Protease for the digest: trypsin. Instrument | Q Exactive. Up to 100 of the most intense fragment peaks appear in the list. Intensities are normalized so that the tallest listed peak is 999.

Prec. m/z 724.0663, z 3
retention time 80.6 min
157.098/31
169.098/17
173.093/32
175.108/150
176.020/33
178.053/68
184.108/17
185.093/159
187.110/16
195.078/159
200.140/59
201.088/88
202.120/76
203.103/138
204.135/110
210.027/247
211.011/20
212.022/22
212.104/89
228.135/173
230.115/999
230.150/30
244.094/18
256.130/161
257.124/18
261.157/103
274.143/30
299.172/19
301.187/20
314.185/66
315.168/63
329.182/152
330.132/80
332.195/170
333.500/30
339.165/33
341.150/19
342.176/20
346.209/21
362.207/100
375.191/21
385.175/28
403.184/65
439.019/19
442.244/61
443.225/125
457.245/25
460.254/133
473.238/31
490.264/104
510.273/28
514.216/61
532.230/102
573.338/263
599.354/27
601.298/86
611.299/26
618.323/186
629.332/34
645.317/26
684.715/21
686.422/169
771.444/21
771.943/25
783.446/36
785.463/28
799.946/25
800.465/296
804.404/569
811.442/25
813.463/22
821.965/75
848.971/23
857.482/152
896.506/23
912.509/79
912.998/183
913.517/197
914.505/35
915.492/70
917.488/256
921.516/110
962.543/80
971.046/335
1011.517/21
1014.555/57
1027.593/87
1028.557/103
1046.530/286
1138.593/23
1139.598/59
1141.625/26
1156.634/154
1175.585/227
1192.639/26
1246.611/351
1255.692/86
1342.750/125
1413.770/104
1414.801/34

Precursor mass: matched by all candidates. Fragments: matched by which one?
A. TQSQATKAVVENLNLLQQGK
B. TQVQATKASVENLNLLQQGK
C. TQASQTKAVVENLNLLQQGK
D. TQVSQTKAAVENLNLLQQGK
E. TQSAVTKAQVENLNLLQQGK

B, sequence TQVQATKASVENLNLLQQGK. Matched ions (b and y): 14 for A, 22 for B, 14 for C, 17 for D and 14 for E.

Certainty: 99%
Fragment annotation: b2 (230.115) | y18++ (971.046) | y7 (800.465) | y5 (573.338) | y17-NH3++ (912.998) | int QV (228.135) | y3 (332.195) | y6 (686.422) | y10 (1156.634) | y16++ (857.482) | b3 (329.182) | y4 (460.254) | y4-NH3 (443.225) | y12 (1342.750) | y2 (204.135) | y17++ (921.516) | y13 (1413.770) | b2-H2O (212.104) | y9 (1027.593) | y11 (1255.692) | y18-NH3++ (962.543) | y17-H2O++ (912.509) | a2 (202.120) | y15++ (821.965) | b9 (915.492) | y3-H2O (314.185) | y3-NH3 (315.168) | y4-H2O (442.244) | y10-NH3 (1139.598) | int KA (200.140) | b10 (1014.555) | y7-NH3 (783.446) | b6 (629.332) | int AT (173.093) | int TK (230.150) | b5-H2O (510.273) | b4 (457.245) | b8-NH3 (811.442) | y14++ 13C (771.943) | y16-NH3++ (848.971) | y14++ (771.444) | a3 (301.187) | int NLN (342.176) | int VQA (299.172) | int QQ (257.124) | int EN (244.094) | y2-NH3 (187.110)
Likely co-fragmented peptide: TTAEEIWQQTGGK, 2+, precursor 724.85. Ions: b2 (203.103) | y3 (261.157) | b3 (274.143) | y4 (362.207) | b4 (403.184) | y5 (490.264) | b5 (532.230) | y6 (618.323) | y7 (804.404) | y8 (917.488) | y9 (1046.530) | y11 (1246.611)